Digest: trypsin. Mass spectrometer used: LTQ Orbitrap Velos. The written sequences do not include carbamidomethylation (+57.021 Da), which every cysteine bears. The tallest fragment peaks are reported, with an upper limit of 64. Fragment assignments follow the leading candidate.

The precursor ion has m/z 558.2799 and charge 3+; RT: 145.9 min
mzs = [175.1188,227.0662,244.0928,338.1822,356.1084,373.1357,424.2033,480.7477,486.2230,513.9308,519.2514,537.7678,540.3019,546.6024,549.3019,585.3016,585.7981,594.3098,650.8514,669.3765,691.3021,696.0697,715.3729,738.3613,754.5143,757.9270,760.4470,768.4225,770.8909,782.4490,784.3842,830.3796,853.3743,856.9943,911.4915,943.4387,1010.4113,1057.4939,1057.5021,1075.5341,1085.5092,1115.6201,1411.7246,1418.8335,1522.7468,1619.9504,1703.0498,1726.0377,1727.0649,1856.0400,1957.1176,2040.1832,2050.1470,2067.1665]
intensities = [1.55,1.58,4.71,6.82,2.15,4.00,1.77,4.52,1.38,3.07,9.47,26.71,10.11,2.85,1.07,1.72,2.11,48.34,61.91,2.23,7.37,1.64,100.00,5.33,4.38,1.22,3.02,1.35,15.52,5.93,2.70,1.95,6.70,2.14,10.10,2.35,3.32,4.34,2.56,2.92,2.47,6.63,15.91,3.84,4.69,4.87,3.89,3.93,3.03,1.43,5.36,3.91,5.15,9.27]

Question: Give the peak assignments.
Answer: 175.1188 (y1), 227.0662 (b2-17), 244.0928 (b2), 356.1084 (b3-17), 373.1357 (b3), 424.2033 (y8(2+)), 480.7477 (y9(2+)), 486.2230 (b4), 519.2514 (y5), 537.7678 (y10(2+)), 585.3016 (y11-18(2+)), 585.7981 (y11-17(2+)), 594.3098 (y11(2+)), 650.8514 (y12(2+)), 691.3021 (y7), 715.3729 (y13(2+)), 770.8909 (y14-17(2+)), 830.3796 (y8-17), 1057.5021 (y10-17), 1411.7246 (y13-18)

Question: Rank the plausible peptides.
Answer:
- DQELINLRGDGTGER (very strong)

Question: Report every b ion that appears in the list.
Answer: b2, b3 and b4.